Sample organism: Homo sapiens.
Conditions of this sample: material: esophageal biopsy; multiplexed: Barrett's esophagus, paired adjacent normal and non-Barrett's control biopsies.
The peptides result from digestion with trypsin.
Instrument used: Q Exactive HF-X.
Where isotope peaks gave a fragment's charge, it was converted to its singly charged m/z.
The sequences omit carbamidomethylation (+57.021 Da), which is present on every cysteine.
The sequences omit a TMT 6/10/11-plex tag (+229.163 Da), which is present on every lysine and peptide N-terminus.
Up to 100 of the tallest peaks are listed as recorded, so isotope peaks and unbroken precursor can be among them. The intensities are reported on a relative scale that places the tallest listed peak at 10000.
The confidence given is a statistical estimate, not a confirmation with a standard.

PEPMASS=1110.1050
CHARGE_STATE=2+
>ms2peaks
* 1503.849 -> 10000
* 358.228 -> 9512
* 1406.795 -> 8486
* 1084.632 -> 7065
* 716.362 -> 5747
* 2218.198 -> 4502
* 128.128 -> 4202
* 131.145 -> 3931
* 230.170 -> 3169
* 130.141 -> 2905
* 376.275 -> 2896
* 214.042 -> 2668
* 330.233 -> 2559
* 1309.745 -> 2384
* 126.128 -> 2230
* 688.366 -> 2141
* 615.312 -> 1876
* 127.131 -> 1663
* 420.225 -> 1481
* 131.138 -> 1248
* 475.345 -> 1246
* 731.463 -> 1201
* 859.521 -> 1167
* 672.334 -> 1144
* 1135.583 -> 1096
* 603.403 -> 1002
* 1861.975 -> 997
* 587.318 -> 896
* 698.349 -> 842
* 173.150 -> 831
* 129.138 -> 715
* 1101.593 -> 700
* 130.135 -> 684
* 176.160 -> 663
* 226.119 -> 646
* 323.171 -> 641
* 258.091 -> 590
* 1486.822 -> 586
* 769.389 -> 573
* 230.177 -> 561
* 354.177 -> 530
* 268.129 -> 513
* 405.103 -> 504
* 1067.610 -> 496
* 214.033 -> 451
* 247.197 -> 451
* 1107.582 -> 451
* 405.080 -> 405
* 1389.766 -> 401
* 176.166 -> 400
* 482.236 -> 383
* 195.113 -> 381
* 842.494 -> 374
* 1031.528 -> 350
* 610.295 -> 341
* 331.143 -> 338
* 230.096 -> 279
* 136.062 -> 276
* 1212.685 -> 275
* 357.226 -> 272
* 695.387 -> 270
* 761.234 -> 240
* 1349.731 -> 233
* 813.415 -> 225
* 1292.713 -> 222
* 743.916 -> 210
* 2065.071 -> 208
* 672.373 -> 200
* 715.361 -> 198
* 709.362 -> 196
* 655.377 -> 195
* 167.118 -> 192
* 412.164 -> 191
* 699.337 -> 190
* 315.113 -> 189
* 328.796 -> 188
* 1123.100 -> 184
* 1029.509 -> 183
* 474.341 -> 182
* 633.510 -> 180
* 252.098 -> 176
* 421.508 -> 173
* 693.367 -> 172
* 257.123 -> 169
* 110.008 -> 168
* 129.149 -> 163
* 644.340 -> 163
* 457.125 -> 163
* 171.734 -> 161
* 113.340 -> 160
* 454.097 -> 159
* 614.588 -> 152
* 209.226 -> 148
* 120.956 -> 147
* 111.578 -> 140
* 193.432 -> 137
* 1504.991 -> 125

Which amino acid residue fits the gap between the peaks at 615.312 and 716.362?
With a residue mass of 101.048, threonine (T) matches the gap of 101.050.

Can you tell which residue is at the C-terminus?
Lysine, K.

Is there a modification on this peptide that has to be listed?
No modification to report.

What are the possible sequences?
QPCTPPPQPQQQQVK - 99%

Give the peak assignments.
reporter 126.128, reporter 127.131, reporter 128.128, reporter 129.138, reporter 130.135, reporter 130.141, reporter 131.138, reporter 131.145, int. PP-CO 167.118, int. PP 195.113, int. PQ 226.119, int. PC-CO 230.096, whole tag 230.170, int. QQ 257.123, int. PC 258.091, int. PPQ 323.171, a1 330.233, int. QPQ 354.177, b1 358.228, y1 376.275, int. PPPQ 420.225, y2 475.345, int. QPQQ 482.236, a3 587.318, y3 603.403, int. PQQQQ 610.295, b3 615.312, y9++ 655.377, a4 688.366, y10-NH3++ 695.387, b4-H2O 698.349, b4-NH3 699.337, int. PQQQQV 709.362, b4 716.362, y4 731.463, y11-NH3++ 743.916, b5 813.415, y5-NH3 842.494, y5 859.521, y7-NH3 1067.610, y7 1084.632, precursor-NH3++ 1101.593, a8 1107.582, b8 1135.583, y8 1212.685, y9-NH3 1292.713, y9 1309.745, y10-NH3 1389.766, y10 1406.795, y11-NH3 1486.822, y11 1503.849, y14 1861.975

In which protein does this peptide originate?
Cornifin-A (SPRR1A, P35321), residues 8 to 22.

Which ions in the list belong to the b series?
b1, b3, b4, b5 and b8.